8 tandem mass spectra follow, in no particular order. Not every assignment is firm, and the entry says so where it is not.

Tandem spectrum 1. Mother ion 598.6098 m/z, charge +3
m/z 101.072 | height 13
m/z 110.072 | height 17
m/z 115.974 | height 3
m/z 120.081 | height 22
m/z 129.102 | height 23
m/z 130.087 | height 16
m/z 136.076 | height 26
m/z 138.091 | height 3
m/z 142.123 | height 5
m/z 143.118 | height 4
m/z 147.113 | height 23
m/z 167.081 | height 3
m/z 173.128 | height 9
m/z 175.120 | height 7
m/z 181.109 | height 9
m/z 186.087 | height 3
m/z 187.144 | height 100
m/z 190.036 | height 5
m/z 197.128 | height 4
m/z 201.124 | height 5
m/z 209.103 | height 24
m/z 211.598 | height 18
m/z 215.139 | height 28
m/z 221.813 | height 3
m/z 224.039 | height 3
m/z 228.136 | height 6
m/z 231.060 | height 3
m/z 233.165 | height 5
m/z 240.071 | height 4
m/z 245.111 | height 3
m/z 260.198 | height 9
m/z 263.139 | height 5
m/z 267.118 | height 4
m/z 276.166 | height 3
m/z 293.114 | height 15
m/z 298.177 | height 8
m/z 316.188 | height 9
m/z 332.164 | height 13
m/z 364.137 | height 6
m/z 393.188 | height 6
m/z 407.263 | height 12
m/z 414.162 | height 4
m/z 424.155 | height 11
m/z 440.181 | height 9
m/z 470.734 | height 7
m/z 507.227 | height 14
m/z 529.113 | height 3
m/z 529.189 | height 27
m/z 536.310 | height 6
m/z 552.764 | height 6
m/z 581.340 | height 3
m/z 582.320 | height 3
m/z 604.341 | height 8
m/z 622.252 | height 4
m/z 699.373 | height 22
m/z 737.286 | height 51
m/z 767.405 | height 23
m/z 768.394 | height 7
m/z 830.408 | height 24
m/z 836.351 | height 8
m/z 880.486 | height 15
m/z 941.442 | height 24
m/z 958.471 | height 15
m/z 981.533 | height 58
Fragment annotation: 101.072 immonium Q | 110.072 immonium H | 120.081 immonium F | 129.102 y1-H2O | 130.087 y1-NH3 | 136.076 immonium Y | 147.113 y1 | 181.109 a2 | 209.103 b2 | 228.136 int VQ | 231.060 int DD | 245.111 b5-H2O 2+ | 260.198 y2 | 293.114 int YE | 393.188 b4 | 407.263 y3 | 414.162 int PSND | 424.155 int MYE | 440.181 int YEF | 470.734 y7-H2O 2+ | 507.227 b5 | 529.189 int PSNDD | 536.310 y4 | 622.252 b6 | 699.373 y5 | 737.286 b7 | 830.408 y6 | 836.351 b8 | 941.442 y7-NH3 | 958.471 y7
Proposed sequence: HAPSNDDVQMYEFLK [99%]
Elemental formula: C79H116N20O26S
Calculated mass: 1792.8090 Da
From protein: Probable GTP-binding protein EngB (engB, P38424)
Taxon: Bacillus subtilis

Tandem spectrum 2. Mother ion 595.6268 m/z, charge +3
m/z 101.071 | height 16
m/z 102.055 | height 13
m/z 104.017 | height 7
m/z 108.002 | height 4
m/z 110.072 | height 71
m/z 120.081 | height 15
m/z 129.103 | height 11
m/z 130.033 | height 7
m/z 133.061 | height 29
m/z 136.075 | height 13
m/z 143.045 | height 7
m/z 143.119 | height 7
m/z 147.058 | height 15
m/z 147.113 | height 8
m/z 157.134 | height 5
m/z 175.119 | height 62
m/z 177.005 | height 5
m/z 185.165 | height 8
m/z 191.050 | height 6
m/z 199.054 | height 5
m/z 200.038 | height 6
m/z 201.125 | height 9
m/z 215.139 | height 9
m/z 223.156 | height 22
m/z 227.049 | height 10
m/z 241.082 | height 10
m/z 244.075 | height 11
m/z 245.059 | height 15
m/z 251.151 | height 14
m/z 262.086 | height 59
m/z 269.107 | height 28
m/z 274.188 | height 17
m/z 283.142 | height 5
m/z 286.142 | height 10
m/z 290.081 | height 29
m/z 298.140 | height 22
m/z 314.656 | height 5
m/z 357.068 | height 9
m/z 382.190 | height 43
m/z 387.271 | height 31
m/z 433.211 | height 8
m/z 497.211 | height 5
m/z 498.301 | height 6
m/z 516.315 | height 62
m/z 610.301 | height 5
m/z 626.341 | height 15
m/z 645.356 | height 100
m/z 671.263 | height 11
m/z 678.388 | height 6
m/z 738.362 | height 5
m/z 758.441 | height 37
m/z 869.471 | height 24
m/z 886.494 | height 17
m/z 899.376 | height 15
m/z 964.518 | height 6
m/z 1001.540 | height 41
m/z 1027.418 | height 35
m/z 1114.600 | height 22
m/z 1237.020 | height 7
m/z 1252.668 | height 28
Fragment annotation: 101.071 immonium Q | 102.055 immonium E | 110.072 immonium H | 175.119 y1 | 223.156 int HI-CO | 251.151 int HI | 262.086 a2 | 269.107 int MH | 274.188 y2 | 290.081 b2 | 382.190 int LMH | 387.271 y3 | 498.301 y4-H2O | 516.315 y4 | 626.341 y10 2+ | 645.356 y5 | 671.263 b5 | 758.441 y6 | 869.471 y7-NH3 | 886.494 y7 | 899.376 b7 | 1001.540 y8 | 1027.418 b8 | 1114.600 y9
Proposed sequence: DC[+71.0371]LMHIDQLEELVR [90%]
From protein: Endoribonuclease YloC (yloC, O34441)
Taxon: Bacillus subtilis

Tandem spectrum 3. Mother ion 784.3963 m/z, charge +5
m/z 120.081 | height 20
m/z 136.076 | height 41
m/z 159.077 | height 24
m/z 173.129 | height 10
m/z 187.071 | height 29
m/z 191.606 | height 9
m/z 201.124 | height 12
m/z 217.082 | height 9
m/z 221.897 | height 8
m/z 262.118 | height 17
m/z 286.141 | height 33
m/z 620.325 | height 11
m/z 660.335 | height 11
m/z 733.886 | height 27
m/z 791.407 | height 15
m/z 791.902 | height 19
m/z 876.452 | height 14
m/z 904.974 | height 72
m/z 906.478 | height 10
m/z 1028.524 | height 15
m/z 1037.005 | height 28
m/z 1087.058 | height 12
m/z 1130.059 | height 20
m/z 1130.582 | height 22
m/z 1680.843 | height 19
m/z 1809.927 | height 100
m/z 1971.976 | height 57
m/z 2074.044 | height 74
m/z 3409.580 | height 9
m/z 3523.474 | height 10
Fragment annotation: 120.081 immonium F | 136.076 immonium Y | 159.077 a2 | 173.129 int IS-CO | 187.071 b2 | 201.124 int IS | 217.082 int SE | 262.118 int FN | 286.141 b3 | 620.325 y11 2+ | 660.335 b6 | 733.886 y13 2+ | 791.407 y14 2+ | 791.902 y14 2+ M+1 | 876.452 y16 2+ | 904.974 y17 2+ | 1028.524 y19-NH3 2+ | 1037.005 y19 2+ | 1130.059 y21 2+ | 1680.843 y15 | 1971.976 y18
Proposed sequence: DAVFNIISEVITGDNASVTYGAVDNLSSGVTTYVNRR [90%]
Elemental formula: C169H269N47O60
Calculated mass: 3916.9443 Da
From protein: Iron-sulfur cluster assembly protein SufD (sufD, O32165)
Taxon: Bacillus subtilis

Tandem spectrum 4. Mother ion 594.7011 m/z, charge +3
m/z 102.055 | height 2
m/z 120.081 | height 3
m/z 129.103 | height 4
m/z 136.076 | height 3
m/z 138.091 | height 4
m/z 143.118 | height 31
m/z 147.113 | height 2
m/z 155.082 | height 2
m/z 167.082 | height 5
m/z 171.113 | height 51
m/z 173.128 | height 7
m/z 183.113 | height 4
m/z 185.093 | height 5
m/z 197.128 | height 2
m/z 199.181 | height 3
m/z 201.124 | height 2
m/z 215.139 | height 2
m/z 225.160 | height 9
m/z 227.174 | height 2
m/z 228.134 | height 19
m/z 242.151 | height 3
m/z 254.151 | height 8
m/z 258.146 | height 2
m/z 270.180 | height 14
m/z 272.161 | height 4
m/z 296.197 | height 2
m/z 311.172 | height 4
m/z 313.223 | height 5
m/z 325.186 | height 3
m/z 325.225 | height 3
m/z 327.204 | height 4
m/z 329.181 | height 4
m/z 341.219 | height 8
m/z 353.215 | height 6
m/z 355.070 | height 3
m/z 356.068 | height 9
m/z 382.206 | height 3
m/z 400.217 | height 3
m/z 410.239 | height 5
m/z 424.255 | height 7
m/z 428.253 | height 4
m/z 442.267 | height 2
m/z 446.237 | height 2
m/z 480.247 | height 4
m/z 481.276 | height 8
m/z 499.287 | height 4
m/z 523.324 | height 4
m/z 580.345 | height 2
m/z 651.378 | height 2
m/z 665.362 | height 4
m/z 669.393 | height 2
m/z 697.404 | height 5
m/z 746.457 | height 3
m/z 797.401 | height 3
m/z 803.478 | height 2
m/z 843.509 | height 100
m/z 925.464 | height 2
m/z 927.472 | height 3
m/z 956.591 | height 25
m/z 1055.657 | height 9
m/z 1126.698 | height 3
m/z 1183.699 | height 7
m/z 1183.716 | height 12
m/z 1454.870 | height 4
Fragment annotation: 102.055 immonium E | 228.134 b2 | 327.204 b3 | 580.345 b6-H2O
Proposed sequence: INVGTLKGITIEGVVIR [60%]

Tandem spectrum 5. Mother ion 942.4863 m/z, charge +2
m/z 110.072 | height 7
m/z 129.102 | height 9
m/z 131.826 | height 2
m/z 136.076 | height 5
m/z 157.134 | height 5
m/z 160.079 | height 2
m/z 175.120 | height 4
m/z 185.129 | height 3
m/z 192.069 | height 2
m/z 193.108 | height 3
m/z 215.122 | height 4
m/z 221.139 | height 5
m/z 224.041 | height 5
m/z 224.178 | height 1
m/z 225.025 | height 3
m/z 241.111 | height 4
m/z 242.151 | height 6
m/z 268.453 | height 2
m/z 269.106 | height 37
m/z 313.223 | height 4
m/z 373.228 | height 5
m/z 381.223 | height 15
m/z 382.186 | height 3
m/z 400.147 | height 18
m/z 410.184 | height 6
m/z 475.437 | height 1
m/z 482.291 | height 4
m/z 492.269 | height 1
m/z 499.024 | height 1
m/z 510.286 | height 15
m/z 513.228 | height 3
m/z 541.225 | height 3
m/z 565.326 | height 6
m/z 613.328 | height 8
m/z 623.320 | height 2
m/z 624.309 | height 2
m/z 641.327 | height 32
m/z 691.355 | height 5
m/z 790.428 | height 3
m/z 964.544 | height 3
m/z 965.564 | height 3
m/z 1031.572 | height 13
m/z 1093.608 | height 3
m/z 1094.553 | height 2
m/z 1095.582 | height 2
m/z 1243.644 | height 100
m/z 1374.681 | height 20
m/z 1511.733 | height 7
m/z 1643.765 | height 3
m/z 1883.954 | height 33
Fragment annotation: 110.072 immonium H | 175.120 y1 | 224.178 b2-H2O | 241.111 int MH-CO | 242.151 int LQ | 269.106 int MH | 373.228 b3 | 400.147 int MHM | 482.291 a4 | 492.269 b4-H2O | 510.286 b4 | 513.228 int IMHM | 613.328 y11-H2O 2+ | 623.320 b5-H2O | 624.309 b5-NH3 | 641.327 b5 | 691.355 y6 | 790.428 y7 | 1031.572 y9 | 1094.553 b9 | 1243.644 y11 | 1374.681 y12 | 1511.733 y13
Proposed sequence: KIMHMPDLQVAATC[+71.0371]VR [90%]
From protein: Aspartate-semialdehyde dehydrogenase (asd, Q04797)
Taxon: Bacillus subtilis

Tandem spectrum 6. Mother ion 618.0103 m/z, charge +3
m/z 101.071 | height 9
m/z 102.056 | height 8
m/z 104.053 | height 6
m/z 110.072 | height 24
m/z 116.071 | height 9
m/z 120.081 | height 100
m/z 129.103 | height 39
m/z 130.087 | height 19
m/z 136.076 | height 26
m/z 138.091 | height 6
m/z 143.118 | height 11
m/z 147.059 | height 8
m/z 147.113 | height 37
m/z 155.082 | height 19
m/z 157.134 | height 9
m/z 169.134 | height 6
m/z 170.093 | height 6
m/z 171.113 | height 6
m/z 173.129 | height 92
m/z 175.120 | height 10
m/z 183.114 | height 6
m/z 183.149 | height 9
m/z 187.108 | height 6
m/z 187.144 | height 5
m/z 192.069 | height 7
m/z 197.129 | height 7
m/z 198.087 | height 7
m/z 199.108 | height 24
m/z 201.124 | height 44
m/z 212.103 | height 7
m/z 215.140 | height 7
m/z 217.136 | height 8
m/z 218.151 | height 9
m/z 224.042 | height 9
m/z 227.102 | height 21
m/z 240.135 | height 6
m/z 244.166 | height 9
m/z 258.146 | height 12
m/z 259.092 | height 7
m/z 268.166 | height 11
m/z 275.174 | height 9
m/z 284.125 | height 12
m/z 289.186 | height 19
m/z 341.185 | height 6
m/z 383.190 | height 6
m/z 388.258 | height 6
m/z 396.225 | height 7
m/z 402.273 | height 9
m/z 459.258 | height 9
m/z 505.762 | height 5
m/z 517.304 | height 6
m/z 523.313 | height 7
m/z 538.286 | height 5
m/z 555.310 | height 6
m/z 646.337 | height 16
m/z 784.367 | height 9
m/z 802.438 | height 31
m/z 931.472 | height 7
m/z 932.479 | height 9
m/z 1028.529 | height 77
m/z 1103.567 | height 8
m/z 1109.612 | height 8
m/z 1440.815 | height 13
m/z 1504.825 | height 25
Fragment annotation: 101.071 immonium Q | 104.053 immonium M | 110.072 immonium H | 120.081 immonium F | 129.103 y1-H2O | 130.087 y1-NH3 | 143.118 int GI-CO | 147.113 y1 | 155.082 int PG | 171.113 int GI | 173.129 a2 | 183.114 b2-H2O | 201.124 b2 | 212.103 int GGP | 218.151 y2 | 268.166 int PGI | 289.186 y3 | 396.225 int PGIQ | 402.273 y4 | 523.313 y11-CH4SO 2+ | 555.310 y11 2+ | 1109.612 y11 | 1504.825 y15
Proposed sequence: SIFPGIQGGPLM[Oxidation]HVIAAK [90%]
Elemental formula: C85H138N22O22S
Calculated mass: 1851.0077 Da
From protein: Serine hydroxymethyltransferase (glyA, P39148)
Taxon: Bacillus subtilis

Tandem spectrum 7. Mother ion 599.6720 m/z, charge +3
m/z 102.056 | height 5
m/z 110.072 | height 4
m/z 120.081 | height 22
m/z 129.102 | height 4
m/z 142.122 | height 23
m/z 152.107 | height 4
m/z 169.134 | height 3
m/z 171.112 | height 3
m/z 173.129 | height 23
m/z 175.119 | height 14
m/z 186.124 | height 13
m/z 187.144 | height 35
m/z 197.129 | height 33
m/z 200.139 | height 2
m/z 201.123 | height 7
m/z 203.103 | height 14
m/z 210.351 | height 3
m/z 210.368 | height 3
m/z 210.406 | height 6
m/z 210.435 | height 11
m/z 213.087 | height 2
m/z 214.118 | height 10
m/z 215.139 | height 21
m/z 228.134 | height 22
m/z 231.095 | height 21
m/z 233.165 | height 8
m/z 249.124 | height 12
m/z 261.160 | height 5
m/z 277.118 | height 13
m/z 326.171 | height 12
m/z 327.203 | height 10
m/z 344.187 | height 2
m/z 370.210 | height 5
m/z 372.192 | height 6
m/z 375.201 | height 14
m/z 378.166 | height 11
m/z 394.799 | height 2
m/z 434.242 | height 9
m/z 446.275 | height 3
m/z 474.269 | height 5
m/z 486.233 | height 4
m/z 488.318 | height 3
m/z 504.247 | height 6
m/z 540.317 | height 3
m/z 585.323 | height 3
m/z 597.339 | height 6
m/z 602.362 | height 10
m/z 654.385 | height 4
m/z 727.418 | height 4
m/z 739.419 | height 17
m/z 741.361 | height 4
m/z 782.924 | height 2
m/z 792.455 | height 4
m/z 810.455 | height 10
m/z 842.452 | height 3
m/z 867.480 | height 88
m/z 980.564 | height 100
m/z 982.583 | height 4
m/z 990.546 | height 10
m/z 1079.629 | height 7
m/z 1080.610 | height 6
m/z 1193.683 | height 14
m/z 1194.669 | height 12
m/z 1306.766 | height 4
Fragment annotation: 102.056 immonium E | 110.072 immonium H | 120.081 immonium F | 171.112 int IG | 173.129 int SL-CO | 175.119 y1 | 186.124 int NV-CO | 187.144 a2 | 197.129 b2-H2O | 200.139 int LN-CO | 201.123 int SL | 203.103 int TE-CO | 213.087 int TE-H2O | 214.118 int NV | 215.139 b2 | 228.134 int LN | 231.095 int TE | 233.165 int FL-CO | 249.124 int EF-CO | 261.160 int FL | 277.118 int EF | 326.171 b3-H2O | 327.203 int LNV | 344.187 b3 | 370.210 y6 2+ | 375.201 int FLN | 378.166 int TEF | 434.242 y8 2+ | 474.269 int FLNV | 488.318 y4 | 504.247 int EFLN | 540.317 y10 2+ | 597.339 y11 2+ | 602.362 y5 | 727.418 y13 2+ | 739.419 y6 | 782.924 y14-H2O 2+ | 792.455 y7-H2O | 810.455 y7 | 842.452 y15 2+ | 867.480 y8 | 980.564 y9 | 1079.629 y10 | 1193.683 y11 | 1306.766 y12
Proposed sequence: ITEFLNVIGAHNSLLR [99%]
Elemental formula: C81H133N23O23
Calculated mass: 1795.9945 Da
From protein: Probable cell division protein WhiA (whiA, O06975)
Taxon: Bacillus subtilis

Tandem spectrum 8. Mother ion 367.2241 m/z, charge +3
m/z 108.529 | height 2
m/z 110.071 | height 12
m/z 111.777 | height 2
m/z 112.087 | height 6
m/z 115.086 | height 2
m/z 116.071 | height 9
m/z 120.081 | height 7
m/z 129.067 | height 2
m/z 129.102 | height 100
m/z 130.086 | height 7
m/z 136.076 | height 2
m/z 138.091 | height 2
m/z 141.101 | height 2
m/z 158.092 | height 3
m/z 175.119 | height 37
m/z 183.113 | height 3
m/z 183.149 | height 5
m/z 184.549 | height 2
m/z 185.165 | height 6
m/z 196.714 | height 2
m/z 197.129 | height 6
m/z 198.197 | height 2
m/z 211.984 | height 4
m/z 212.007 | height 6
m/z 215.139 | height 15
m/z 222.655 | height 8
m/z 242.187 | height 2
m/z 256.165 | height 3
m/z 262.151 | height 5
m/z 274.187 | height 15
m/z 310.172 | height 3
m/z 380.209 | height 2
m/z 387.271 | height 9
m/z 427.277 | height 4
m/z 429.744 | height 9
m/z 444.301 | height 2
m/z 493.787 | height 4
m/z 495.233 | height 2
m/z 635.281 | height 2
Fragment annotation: 112.087 immonium R-NH3 | 158.092 y1-NH3 | 175.119 y1 | 242.187 b2 | 274.187 y2 | 387.271 y3 | 429.744 y7 2+
Proposed sequence: KINDKNIVR [99%]
Elemental formula: C47H86N16O14
Calculated mass: 1098.6509 Da
From protein: Phage protein (B4122_1235, A0AAP1E177)
Taxon: Bacillus subtilis

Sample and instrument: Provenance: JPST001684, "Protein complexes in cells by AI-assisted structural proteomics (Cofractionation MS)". This one is from Bacillus subtilis subsp. subtilis str. 168. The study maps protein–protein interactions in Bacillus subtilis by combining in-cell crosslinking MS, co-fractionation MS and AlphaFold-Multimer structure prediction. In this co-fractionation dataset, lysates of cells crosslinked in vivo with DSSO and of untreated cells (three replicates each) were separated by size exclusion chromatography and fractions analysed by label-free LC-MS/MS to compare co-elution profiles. B. subtilis 168 cells crosslinked in cell with DSSO or untreated, lysed, native size-exclusion co-fractionation, trypsin digestion, C18 cleanup; label-free LC-MS/MS on Q Exactive HF with Ultimate 3000, 90 min gradient; MaxQuant peak lists. The digest was prepared with trypsin.